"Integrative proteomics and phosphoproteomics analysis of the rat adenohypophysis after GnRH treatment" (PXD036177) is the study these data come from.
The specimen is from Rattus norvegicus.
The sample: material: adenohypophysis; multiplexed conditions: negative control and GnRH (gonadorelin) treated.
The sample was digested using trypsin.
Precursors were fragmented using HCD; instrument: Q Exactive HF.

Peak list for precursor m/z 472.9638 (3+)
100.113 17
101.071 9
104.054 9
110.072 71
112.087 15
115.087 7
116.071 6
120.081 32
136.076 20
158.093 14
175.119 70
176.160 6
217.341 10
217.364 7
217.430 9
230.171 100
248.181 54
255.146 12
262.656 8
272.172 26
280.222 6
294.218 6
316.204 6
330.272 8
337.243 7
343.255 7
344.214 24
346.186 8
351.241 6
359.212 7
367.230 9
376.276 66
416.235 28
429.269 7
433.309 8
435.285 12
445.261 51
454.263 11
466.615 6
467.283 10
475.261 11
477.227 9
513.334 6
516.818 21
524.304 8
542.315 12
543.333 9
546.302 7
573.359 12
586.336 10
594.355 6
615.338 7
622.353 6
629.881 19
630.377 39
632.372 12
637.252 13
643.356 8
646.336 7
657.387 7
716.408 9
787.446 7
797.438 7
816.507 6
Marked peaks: imm. R-17 at 112.09, imm. Y at 136.08, y1-17 at 158.09, y1 at 175.12, whole tag at 230.17, y2-17 at 255.15, y2 at 272.17, b1^2 at 294.22, b2^2 at 351.24, b4^2 at 435.29, prec-17^3 at 467.28, b5^2 at 516.82, b6^2 at 573.36, y6 at 716.41
Best match: (+229.16)-K(+229.16)NPAYIPR
Confidence: firm
PTMs: a TMT 6/10/11-plex tag on the N-terminus and a TMT 6/10/11-plex tag on K1; Monoisotopic mass: 1415.8655 Da; Protein: Protein CASC3 (Casc3, Q8K3X0); Residues: 174-181; Taxon: Rattus norvegicus; Neutral mass: 1415.870 Da